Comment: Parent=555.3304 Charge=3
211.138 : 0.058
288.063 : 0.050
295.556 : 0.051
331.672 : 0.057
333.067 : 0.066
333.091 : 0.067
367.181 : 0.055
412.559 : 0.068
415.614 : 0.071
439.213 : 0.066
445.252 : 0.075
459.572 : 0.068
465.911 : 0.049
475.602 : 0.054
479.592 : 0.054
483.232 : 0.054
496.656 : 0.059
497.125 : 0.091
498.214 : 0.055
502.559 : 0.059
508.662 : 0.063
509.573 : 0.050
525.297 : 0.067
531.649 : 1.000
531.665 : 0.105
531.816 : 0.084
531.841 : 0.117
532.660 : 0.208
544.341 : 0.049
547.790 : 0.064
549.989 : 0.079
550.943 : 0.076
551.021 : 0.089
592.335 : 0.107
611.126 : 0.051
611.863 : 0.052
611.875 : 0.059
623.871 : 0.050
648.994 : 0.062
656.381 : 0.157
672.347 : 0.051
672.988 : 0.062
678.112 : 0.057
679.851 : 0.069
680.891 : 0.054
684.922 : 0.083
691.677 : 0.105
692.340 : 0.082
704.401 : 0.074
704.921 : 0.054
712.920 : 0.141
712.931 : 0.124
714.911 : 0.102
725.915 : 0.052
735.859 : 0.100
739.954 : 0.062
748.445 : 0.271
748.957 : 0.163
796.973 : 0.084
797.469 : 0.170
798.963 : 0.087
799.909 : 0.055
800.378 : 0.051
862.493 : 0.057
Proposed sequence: APALKPGPKTTPTVSKA [0.90]
Formula: C75H130N20O22
Error: +1.5 ppm
Explained intensity: 33%
What each peak is:
y16+++ 531.649
b11++ 531.816
y12++ 592.335
y13++ 656.381
y14-NH3++ 704.401
y14++ 712.931
b15-H2O++ 714.911
y15++ 748.445
y16++ 796.973

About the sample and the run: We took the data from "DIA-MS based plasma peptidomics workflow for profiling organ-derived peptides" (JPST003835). Organism of origin: Mus musculus. Experimental condition: material: kidney; extract: endogenous peptide extract. The experiment did not involve protease digestion of the sample. The instrument used was timsTOF HT.